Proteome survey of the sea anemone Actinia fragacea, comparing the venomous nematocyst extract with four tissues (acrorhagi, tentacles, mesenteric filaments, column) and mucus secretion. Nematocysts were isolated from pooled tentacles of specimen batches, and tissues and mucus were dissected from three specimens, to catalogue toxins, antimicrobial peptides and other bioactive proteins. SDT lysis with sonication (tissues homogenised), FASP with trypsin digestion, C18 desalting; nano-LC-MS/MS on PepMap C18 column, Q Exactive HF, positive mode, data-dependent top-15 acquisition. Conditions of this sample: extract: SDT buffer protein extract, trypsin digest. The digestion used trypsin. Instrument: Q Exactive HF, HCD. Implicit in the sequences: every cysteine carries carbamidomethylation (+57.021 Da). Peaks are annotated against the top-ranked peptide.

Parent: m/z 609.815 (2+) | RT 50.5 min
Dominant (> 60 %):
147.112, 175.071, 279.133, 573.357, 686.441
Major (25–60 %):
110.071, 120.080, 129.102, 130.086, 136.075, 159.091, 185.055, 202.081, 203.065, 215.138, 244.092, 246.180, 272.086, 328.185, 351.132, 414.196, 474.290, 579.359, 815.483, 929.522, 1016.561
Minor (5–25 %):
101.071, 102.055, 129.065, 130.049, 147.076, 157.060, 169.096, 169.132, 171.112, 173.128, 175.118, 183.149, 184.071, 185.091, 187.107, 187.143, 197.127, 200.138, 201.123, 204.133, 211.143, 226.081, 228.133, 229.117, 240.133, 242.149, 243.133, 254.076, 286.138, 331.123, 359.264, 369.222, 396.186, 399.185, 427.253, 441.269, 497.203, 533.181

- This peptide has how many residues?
  11 residues in total.

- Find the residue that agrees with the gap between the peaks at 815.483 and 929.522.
  The interval measures 114.039 and matches asparagine (N), residue mass 114.043.

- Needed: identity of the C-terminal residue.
  Lysine, symbol K.

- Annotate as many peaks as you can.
  147.112	y1 +K
246.180	y2 +V
359.264	y3 +L
474.290	y4 +D
573.357	y5 +V
686.441	y6 +I
815.483	y7 +E
929.522	y8 +N
1016.561	y9 +S
203.065	b2 +DS
533.181	b5 +SNE
129.102	y1-H2O
130.086	y1-NH3
185.055	b2-H2O
272.086	b3-H2O
175.071	a2
328.185	internal IVD
331.123	internal SNE
427.253	internal VDLV
441.269	internal IVDL
102.055	immonium E

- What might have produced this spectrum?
  DSSNEIVDLVK
Confidence: 0.99
Runners-up: none in contention

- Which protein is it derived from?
  Prominin-1-A-like isoform X1 (LOC116292800, A0A6P8HTV5, Actinia tenebrosa), residues 735 to 745.

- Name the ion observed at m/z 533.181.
  Identity of m/z 533.181: b5 - the first 5 residues (DSSNE), charge 1+.